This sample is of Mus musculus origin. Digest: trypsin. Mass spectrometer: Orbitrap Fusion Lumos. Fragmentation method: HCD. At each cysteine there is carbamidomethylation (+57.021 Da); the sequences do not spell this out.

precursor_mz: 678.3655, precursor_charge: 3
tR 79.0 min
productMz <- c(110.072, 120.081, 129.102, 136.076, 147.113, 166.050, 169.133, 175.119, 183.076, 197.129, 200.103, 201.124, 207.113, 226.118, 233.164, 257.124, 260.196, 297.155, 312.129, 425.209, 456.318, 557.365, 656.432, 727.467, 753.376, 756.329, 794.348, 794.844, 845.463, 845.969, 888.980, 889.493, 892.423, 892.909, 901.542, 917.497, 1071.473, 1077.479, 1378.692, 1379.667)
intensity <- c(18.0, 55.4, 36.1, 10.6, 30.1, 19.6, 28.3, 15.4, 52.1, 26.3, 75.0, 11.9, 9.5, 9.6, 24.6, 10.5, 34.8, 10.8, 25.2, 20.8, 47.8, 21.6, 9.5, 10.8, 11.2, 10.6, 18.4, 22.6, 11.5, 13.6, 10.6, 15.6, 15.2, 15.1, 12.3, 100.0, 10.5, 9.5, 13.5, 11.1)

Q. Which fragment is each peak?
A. 917.497 is y18 2+, 200.103 is b2, 120.081 is imm F, 183.076 is b2-NH3, 456.318 is y4, 129.102 is y1-H2O, 260.196 is y2, 147.113 is y1, 169.133 is int. PV-CO, 197.129 is int. PV, 557.365 is y5, 845.969 is y16 2+ M+1, 901.542 is y9, 201.124 is int. VT, 845.463 is y16 2+, 727.467 is y7, 888.980 is y17 2+, 257.124 is b3, 656.432 is y6

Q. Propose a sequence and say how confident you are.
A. AQGSFMRPTGVSSAVTPVLK
Estimated confidence: very high

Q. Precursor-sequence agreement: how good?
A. The theoretical value, m/z 678.3665, yields a relative error of -1.4 ppm.

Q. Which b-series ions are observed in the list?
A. b2 and b3.

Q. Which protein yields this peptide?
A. Nucleolar pre-ribosomal-associated protein 1 (Urb1, Q571H0), residues 1278 to 1297.